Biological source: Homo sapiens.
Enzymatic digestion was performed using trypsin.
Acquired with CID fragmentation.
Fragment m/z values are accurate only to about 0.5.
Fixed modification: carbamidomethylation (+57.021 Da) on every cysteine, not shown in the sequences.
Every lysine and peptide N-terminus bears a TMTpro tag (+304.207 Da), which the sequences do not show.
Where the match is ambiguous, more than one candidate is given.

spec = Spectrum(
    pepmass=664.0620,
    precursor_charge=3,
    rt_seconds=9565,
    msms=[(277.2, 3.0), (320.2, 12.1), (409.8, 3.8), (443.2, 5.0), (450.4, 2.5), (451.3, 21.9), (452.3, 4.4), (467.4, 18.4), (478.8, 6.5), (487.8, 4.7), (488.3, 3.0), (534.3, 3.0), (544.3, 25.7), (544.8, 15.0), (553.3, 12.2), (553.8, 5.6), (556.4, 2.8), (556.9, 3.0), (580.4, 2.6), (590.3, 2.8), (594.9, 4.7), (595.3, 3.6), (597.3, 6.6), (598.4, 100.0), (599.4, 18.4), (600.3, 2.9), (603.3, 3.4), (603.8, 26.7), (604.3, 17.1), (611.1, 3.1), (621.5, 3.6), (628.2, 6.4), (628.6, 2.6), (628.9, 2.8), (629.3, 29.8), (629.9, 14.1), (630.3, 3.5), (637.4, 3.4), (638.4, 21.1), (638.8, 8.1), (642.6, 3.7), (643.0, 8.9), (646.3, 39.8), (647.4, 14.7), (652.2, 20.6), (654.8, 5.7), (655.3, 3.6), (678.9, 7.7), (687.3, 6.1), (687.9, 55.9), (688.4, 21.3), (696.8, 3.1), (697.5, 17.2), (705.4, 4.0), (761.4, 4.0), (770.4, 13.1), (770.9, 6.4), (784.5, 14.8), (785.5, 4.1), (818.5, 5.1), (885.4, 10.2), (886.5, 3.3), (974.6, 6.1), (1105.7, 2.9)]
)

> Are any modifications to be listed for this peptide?
Yes, it carries oxidation on M12.

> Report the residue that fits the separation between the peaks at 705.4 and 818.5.
Subtraction gives 113.1, which matches the residue mass of leucine or isoleucine (L/I) (113.1).

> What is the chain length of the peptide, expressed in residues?
Residues: 13.

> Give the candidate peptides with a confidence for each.
ISSILSSLTSVM[Oxidation]K
Probability correct: 0.99

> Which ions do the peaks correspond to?
443.2 -> y5++, 451.3 -> y1, 452.3 -> y1 iso1, 544.3 -> b8-H2O++, 553.3 -> b8++, 580.4 -> y2-H2O, 598.4 -> y2, 599.4 -> y2 iso1, 603.8 -> b9++, 638.4 -> b10-H2O++, 687.9 -> b11-H2O++, 697.5 -> y3, 705.4 -> b4, 770.4 -> b12++, 784.5 -> y4, 785.5 -> y4 iso1, 818.5 -> b5, 885.4 -> y5, 886.5 -> y5 iso1, 974.6 -> b7-H2O, 1105.7 -> b8